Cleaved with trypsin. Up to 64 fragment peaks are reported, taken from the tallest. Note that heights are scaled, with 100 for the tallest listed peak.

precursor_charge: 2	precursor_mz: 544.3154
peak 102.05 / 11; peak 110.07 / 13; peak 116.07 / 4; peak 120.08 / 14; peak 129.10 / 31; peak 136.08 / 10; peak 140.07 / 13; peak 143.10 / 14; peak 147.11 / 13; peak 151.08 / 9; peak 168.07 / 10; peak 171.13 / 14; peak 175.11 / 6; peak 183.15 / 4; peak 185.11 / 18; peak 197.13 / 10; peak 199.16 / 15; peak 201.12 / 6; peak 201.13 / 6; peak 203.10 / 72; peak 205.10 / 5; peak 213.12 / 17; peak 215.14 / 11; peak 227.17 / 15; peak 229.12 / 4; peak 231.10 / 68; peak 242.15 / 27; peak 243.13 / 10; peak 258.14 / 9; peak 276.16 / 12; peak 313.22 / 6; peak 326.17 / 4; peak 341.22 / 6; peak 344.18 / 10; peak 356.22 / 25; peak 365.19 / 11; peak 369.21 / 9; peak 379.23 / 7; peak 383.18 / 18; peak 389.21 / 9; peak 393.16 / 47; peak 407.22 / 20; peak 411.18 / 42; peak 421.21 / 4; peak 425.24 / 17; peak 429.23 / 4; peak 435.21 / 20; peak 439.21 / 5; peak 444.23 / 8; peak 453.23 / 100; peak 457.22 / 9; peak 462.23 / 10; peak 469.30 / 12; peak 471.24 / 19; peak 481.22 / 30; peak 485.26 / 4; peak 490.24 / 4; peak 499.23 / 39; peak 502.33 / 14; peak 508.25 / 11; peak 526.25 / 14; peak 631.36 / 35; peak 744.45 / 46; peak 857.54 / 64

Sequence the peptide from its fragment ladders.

Taking the precursor at m/z 544.3154 with its charge of 2+, we get a neutral mass of 1086.616 Da.

Take water plus a proton (19.018) as the start and read the y series from the C-terminus:
y1 147.11: +128.09 = K
y2 276.16: +129.05 = E
y4 502.33: +226.17 = a mass that would fit L/I + L/I
y5 631.36: +129.03 = E
y6 744.45: +113.09 = L/I
y7 857.54: +113.09 = L/I
Going from the last y ion to the whole peptide (MH+): 230.08 = a gap, perhaps E + T

b ions: N-terminus first, starting mass one proton (1.007):
b2 231.10: +230.09 = a gap, perhaps E + T, or M + V
b3 344.18: +113.08 = L/I

Reading, N- to C-terminus: (230.09 Da)LLE(226.17 Da)EK (unresolved stretches are given as masses). L stands for leucine or isoleucine, which have the same mass.

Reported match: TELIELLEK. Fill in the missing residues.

The gap of 230.09 is TE, calculated 230.090.
The gap of 226.17 is LL, calculated 226.168.
Calculated mass 1086.617 Da; observed 1086.616 Da.

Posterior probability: 99%
Assignments:
E immonium	102.05
y1-H2O	129.10
y1	147.11
a2	203.10
b2	231.10
y2-H2O	258.14
y2	276.16
b3-H2O	326.17
b3	344.18
internal-ELI	356.22
internal-LIEL	469.30
internal-ELIE	485.26
y4	502.33
y5	631.36
y6	744.45
y7	857.54